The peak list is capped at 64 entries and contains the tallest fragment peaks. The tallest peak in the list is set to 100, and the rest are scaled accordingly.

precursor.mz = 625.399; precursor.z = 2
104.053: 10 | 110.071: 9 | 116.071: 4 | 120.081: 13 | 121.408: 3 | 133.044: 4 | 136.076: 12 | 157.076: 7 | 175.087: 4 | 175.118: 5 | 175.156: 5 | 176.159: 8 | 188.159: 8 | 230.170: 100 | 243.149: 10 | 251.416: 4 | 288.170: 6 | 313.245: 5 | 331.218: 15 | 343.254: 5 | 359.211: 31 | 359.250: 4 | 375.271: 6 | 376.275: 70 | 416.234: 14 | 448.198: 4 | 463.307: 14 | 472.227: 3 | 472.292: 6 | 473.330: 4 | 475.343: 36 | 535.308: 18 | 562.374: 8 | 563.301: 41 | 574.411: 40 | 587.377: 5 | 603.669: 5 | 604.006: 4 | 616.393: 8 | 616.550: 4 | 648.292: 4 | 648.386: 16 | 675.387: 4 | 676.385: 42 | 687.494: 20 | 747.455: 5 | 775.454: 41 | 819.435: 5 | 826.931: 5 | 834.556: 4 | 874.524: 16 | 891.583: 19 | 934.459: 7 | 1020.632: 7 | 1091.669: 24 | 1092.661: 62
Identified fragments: y1 +K(tmt) at 376.275; y2 +V at 475.343; y3 +V at 574.411; y4 +I at 687.494; y5 +F at 834.556; y6 +G at 891.583; b1 +(tmt)-E at 359.211; b2 +G at 416.234; b3 +F at 563.301; b4 +I at 676.385; b5 +V at 775.454; b6 +V at 874.524; y1-NH3 at 359.250; a1 at 331.218; a3 at 535.308; a4 at 648.386; a5 at 747.455; precursor-H2O++ at 616.393; F immonium at 120.081; tag ion at 230.170
Call: (tmt)-EGFIVVK(tmt) (prob. 99%)
Elemental formula: C54[13C]8H102N10[15N]2O14; Calculated mass: 1248.7848 Da; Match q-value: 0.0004; Protein: Enhancer of mRNA-decapping protein 4 (EDC4, A0A1D5P1Q3); Residues: 287-293; Species: Gallus gallus; Observed mass: 1248.783 Da; Order not fixed by the main ion series: none

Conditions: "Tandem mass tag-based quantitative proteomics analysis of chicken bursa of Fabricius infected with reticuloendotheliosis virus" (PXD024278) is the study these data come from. The sample comes from Gallus gallus. Recorded for this sample: strain: specific-pathogen-free chicken; material: bursa of Fabricius; fraction: 5. Proteins were proteolysed with trypsin. The mass spectrometer used was Q Exactive Plus, with HCD as the fragmentation method.